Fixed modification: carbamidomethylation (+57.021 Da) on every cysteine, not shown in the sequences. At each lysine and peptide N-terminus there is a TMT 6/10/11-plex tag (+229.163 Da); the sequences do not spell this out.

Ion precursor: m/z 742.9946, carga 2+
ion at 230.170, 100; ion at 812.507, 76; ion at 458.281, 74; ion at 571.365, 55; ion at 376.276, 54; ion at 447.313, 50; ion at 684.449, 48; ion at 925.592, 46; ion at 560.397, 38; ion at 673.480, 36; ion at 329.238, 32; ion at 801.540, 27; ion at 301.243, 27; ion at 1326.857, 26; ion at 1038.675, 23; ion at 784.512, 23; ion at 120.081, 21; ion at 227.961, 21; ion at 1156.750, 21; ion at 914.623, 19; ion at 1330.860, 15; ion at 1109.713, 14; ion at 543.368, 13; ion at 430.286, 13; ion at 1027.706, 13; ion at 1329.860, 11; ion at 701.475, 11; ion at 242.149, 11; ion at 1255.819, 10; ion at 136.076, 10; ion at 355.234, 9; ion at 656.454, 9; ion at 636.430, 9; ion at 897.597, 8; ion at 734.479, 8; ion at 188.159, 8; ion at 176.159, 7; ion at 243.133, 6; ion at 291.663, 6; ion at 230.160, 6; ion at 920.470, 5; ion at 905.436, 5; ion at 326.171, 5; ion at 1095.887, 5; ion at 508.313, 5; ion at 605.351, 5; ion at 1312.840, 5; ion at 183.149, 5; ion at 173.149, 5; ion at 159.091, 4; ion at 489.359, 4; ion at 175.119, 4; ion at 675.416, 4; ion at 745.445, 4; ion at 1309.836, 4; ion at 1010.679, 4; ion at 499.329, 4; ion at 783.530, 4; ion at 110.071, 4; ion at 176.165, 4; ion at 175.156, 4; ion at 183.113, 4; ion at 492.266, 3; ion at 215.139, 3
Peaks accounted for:
- 376.276: y1
- 447.313: y2
- 560.397: y3
- 673.480: y4
- 801.540: y5
- 914.623: y6
- 1027.706: y7
- 1156.750: y8
- 329.238: b1
- 458.281: b2
- 571.365: b3
- 684.449: b4
- 812.507: b5
- 925.592: b6
- 1038.675: b7
- 1109.713: b8
- 656.454: y4-NH3
- 784.512: y5-NH3
- 897.597: y6-NH3
- 1010.679: y7-NH3
- 301.243: a1
- 430.286: a2
- 543.368: a3
- 734.479: p-NH3++
- 215.139: internal EL-CO
- 242.149: internal LQ
- 243.133: internal EL
- 355.234: internal LLQ
- 230.170: intact tag
Ranking:
- VELLQLLAK	high
Modified residues: only the fixed ones
Elemental formula: C64[13C]8H127N13[15N]2O17
Calculated mass: 1483.9743 Da
Error: +0.2 ppm
Share of listed intensity explained: 77%
Measured neutral mass: 1483.975 Da
Stretches of unproven order: none

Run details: The sample analysed here came from Drosophila melanogaster. Sample details: material: embryos; time: 18-24 h after egg laying; extract: anti-HA immunoprecipitation; mixed conditions: BRWD3-HA IP and Oregon-R control IP, 3 replicates each. The enzyme used for digestion was trypsin. Spectra were recorded on Orbitrap Fusion using HCD fragmentation.